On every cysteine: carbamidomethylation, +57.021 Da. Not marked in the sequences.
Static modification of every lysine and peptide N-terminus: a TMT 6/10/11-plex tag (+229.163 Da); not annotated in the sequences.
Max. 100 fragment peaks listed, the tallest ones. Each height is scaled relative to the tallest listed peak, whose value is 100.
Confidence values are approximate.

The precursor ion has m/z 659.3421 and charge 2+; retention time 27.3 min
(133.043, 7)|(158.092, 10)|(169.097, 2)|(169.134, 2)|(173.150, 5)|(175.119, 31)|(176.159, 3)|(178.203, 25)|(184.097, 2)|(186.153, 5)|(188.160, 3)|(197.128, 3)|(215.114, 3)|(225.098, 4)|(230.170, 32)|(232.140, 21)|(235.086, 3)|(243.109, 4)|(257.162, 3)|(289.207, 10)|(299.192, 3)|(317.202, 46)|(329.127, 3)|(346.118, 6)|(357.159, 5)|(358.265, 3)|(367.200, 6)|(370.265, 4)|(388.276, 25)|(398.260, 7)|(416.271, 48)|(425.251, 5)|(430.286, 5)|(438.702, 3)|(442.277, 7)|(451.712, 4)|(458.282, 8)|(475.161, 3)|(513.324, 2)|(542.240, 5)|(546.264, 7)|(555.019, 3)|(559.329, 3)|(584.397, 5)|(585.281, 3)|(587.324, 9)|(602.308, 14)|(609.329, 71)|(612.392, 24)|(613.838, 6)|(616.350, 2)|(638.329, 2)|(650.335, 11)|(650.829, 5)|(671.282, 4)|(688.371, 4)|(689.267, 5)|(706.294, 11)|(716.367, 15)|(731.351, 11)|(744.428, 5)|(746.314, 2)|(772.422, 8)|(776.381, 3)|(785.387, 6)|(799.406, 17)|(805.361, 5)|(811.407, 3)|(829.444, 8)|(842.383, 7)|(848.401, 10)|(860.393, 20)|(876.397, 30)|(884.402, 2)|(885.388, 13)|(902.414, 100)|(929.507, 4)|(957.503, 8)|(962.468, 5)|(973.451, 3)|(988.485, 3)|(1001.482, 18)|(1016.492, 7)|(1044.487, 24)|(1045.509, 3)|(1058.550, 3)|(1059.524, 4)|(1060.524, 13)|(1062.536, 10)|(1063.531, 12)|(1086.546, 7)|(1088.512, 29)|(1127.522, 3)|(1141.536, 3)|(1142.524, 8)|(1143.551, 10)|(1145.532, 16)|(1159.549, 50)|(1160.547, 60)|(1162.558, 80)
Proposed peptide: SVPVCGQEGR
P(correct): 0.99
Modified residues: only the fixed ones | Calculated monoisotopic mass: 1316.6710 Da | Precursor error: -1.0 ppm | Share of listed intensity explained: 43% | Cleavages seen: 9 of 9 | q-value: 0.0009 | Protein: Prothrombin (F2, P19221) | Precursor neutral mass: 1316.670 Da
Assigned peaks: 902.414 = y8, 416.271 = b2, 317.202 = b1, 230.170 = whole tag, 175.119 = y1, 388.276 = a2, 612.392 = b4, 232.140 = y2, 1001.482 = y9, 885.388 = y8-NH3, 706.294 = y6, 650.335 = precursor-H2O++, 289.207 = a1, 158.092 = y1-NH3, 829.444 = b6, 772.422 = b5, 957.503 = b7, 1086.546 = b8, 398.260 = b2-H2O, 546.264 = y5, 133.043 = immonium C(cam), 346.118 = int CGQ, 584.397 = a4, 650.829 = precursor-NH3++, 744.428 = a5, 357.159 = int PVC, 542.240 = int PVCGQ, 689.267 = y6-NH3, 805.361 = y7, 671.282 = int PVCGQE, 929.507 = a7, 451.712 = y8++, 215.114 = y2-NH3, 475.161 = int CGQE, 1058.550 = a8, 884.402 = y8-H2O, 513.324 = b3

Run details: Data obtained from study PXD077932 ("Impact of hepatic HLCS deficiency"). The sample derives from Mus musculus. Sample details: run type: fraction series; material: liver; genotype: Hlcs floxed; time: 24 h fasted; tmt mix: eGFP-injected control and iCre-injected Hlcs liver knockout; fraction: 23. The proteins underwent trypsin digestion. Precursors were fragmented using HCD; instrument: Orbitrap Fusion Lumos.